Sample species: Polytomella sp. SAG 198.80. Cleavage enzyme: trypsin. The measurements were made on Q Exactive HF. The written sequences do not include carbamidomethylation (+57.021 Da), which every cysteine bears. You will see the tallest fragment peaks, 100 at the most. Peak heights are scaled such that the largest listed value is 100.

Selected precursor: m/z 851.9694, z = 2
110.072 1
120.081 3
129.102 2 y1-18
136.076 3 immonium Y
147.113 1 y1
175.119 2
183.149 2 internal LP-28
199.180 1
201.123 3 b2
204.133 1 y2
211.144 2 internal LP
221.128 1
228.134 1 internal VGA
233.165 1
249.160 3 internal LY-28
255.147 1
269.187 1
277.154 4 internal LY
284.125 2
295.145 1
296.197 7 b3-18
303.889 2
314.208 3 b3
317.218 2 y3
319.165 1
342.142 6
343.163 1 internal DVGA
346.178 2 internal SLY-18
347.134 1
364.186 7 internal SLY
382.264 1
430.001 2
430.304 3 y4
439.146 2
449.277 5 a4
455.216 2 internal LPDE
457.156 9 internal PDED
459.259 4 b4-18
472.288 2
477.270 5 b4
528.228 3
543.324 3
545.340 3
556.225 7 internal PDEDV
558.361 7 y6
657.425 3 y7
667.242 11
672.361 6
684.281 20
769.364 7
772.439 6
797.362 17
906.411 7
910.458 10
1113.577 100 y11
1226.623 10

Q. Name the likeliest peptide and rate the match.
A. LSLYLPDEDVGAILGK, 0.99

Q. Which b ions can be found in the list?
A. b2, b3 and b4.

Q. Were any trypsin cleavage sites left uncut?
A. The peptide contains none.

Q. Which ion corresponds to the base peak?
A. m/z 1113.577 = y11; the last 11 residues (PDEDVGAILGK), charge 1+.